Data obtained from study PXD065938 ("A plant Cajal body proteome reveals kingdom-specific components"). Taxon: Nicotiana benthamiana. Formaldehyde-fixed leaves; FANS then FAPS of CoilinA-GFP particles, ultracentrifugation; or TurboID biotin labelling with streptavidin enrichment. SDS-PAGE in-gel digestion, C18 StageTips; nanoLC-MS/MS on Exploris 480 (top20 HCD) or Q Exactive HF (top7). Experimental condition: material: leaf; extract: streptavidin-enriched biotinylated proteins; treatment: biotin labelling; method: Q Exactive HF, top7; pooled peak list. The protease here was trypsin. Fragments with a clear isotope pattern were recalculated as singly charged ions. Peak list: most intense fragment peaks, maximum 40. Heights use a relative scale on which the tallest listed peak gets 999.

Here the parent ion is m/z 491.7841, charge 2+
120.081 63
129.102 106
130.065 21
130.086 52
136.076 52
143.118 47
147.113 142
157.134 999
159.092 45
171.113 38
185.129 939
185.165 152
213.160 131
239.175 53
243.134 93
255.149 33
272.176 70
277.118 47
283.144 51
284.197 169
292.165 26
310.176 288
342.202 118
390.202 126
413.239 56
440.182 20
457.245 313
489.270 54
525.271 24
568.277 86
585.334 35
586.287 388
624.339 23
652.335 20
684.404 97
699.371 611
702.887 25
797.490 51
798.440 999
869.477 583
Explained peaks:
| m/z | ion |
|---|---|
| 147.113 | y1 |
| 310.176 | y2 |
| 457.245 | y3 |
| 586.287 | y4 |
| 699.371 | y5 |
| 798.440 | y6 |
| 869.477 | y7 |
| 185.129 | b2 |
| 284.197 | b3 |
| 129.102 | y1-18 |
| 130.086 | y1-17 |
| 292.165 | y2-18 |
| 568.277 | y4-18 |
| 157.134 | a2 |
| 143.118 | internal AV-28 |
| 171.113 | internal AV |
| 185.165 | internal VL-28 |
| 213.160 | internal VL |
| 243.134 | internal LQ(deam) |
| 277.118 | internal Q(deam)F |
| 342.202 | internal VLQ(deam) |
| 390.202 | internal LQ(deam)F |
| 413.239 | internal AVLQ(deam) |
| 440.182 | internal Q(deam)FY |
| 489.270 | internal VLQ(deam)F |
| 120.081 | F immonium |
| 136.076 | Y immonium |
Interpretation: LAVLQ(deam)FYK [0.99]
Molecular formula: C49H75N9O12; Explained intensity: 92%; Bonds covered: 7 of 7; Stretches of unproven order: none